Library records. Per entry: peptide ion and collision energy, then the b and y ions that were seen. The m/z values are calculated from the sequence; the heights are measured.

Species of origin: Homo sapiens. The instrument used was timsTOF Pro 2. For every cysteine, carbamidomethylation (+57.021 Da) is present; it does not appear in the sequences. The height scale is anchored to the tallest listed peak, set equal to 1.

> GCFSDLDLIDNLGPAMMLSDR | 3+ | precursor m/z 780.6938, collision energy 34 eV
- 460.7201 / 1.00 y(8)²⁺
- 490.2620 / 0.62 y(4)
- 621.3025 / 0.59 y(5)
- 752.3430 / 0.76 y(6)
- 795.2978 / 0.45 b(7)
- 823.3801 / 0.88 y(7)
- 920.4329 / 0.32 y(8)
- 977.4543 / 0.60 y(9)
- 1021.4659 / 0.10 b(9)
- 1136.4928 / 0.40 b(10)

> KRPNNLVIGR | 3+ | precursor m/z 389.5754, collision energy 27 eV
- 345.2245 / 1.00 y(3)
- 393.2350 / 0.28 y(7)²⁺
- 444.2929 / 0.43 y(4)
- 468.2929 / 0.45 b(8)²⁺
- 496.2990 / 0.33 b(4)
- 519.8120 / 0.34 y(9)²⁺
- 557.3770 / 0.63 y(5)
- 610.3420 / 0.97 b(5)
- 671.4199 / 0.21 y(6)
- 723.4260 / 0.35 b(6)
- 785.4628 / 0.26 y(7)
- 822.4944 / 0.19 b(7)

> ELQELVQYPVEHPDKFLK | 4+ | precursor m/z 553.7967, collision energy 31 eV
- 260.1969 / 0.15 y(2)
- 371.1925 / 0.20 b(3)
- 407.2653 / 0.11 y(3)
- 442.7531 / 0.19 y(7)²⁺
- 500.2351 / 0.23 b(4)
- 507.2744 / 0.23 y(8)²⁺
- 535.3602 / 0.21 y(4)
- 556.8086 / 0.29 y(9)²⁺
- 605.3350 / 1.00 y(10)²⁺
- 613.3192 / 0.39 b(5)
- 650.3872 / 0.19 y(5)
- 686.8666 / 0.15 y(11)²⁺
- 712.3876 / 0.36 b(6)
- 733.3698 / 0.13 b(12)²⁺
- 747.4399 / 0.52 y(6)
- 750.8959 / 0.24 y(12)²⁺
- 800.4301 / 0.12 y(13)²⁺
- 839.4096 / 0.02 b(14)²⁺
- 840.4462 / 0.06 b(7)
- 884.4988 / 0.26 y(7)
- 1013.5414 / 0.35 y(8)
- 1112.6099 / 0.13 y(9)
- 1209.6626 / 0.10 y(10)

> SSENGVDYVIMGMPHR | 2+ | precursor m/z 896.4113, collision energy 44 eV
- 409.2306 / 1.00 y(3)
- 418.1569 / 0.52 b(4)
- 475.1783 / 0.39 b(5)
- 540.2711 / 0.37 y(4)
- 574.2467 / 0.36 b(6)
- 597.2926 / 0.35 y(5)
- 689.2737 / 0.26 b(7)
- 728.3331 / 0.52 y(6)
- 841.4171 / 0.41 y(7)
- 852.3370 / 0.39 b(8)
- 940.4855 / 0.76 y(8)
- 951.4054 / 0.69 b(9)
- 1064.4895 / 0.32 b(10)
- 1103.5488 / 0.25 y(9)
- 1195.5299 / 0.35 b(11)
- 1218.5758 / 0.52 y(10)
- 1252.5514 / 0.39 b(12)
- 1317.6443 / 0.46 y(11)
- 1374.6656 / 0.51 y(12)

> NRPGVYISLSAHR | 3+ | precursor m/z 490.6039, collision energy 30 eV
- 312.1779 / 0.34 y(2)
- 335.6852 / 0.28 y(6)²⁺
- 425.2256 / 0.25 b(4)
- 470.2470 / 0.29 y(4)
- 524.2939 / 0.25 b(5)
- 583.3311 / 0.77 y(5)
- 670.3631 / 0.56 y(6)
- 687.3573 / 1.00 b(6)
- 783.4471 / 0.13 y(7)
- 800.4413 / 0.18 b(7)
- 887.4734 / 0.17 b(8)

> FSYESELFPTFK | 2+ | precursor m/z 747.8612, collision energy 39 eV
- 492.2816 / 0.55 y(4)
- 527.2136 / 1.00 b(4)
- 614.2457 / 0.17 b(5)
- 639.3501 / 0.33 y(5)
- 752.4341 / 0.09 y(6)
- 881.4767 / 0.32 y(7)
- 968.5088 / 0.18 y(8)
- 1097.5514 / 0.53 y(9)
- 1260.6146 / 0.51 y(10)
- 1347.6467 / 0.28 y(11)